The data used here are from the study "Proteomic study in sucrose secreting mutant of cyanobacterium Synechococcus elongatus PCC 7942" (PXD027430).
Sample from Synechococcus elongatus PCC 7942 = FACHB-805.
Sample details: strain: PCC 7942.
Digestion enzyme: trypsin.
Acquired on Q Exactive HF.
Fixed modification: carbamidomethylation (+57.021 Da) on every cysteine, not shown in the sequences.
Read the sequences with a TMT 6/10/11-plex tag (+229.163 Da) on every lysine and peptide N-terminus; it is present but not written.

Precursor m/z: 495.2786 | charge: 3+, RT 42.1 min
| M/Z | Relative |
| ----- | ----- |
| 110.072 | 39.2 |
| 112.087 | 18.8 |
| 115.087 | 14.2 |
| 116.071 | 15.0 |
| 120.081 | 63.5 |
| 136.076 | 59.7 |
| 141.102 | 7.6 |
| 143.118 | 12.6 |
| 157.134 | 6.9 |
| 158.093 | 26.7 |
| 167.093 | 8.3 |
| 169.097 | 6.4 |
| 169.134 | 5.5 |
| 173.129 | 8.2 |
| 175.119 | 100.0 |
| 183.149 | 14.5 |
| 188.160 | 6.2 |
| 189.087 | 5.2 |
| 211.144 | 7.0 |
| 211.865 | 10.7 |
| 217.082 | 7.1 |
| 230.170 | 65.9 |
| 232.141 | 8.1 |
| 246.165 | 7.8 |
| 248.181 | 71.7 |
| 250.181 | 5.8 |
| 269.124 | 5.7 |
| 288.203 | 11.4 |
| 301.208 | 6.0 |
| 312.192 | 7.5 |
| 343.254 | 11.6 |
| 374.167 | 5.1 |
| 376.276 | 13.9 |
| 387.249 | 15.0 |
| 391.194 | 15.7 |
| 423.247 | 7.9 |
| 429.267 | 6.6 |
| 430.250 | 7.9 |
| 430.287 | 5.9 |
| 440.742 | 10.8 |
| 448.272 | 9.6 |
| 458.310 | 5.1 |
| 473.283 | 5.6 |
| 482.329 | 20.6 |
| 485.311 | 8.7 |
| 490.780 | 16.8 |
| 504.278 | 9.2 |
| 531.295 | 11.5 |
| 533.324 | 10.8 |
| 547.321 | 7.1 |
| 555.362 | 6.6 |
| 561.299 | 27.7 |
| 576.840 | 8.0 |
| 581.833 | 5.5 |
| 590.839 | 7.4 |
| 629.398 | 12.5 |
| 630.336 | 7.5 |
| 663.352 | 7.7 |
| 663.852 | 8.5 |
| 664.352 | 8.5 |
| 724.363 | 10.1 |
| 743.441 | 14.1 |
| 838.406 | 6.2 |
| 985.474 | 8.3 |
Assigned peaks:
mz,ion
175.119,y1 +R
391.194,y3 +SE
504.278,y4 +L
561.299,y5 +G
724.363,y6 +Y
838.406,y7 +N
985.474,y8 +F
343.254,b1 +L
250.181,b2++ +R
490.780,b6++
547.321,b7++ +L
590.839,b8++ +S
158.093,y1-NH3
374.167,y3-NH3
482.329,b2-NH3
629.398,b3-NH3
743.441,b4-NH3
581.833,b8-H2O++
189.087,SE-CO internal
217.082,SE internal
112.087,Imm-R-NH3
120.081,Imm-F
136.076,Imm-Y
230.170,cleaved tag
Best candidate: LRFNYGLSER
Estimated confidence: near certain
Formula: C64[13C]4H107N18[15N]O18 | Calculated mass: 1482.8146 Da | Explained intensity: 54% | Observed mass: 1482.814 Da | Order taken from the database: none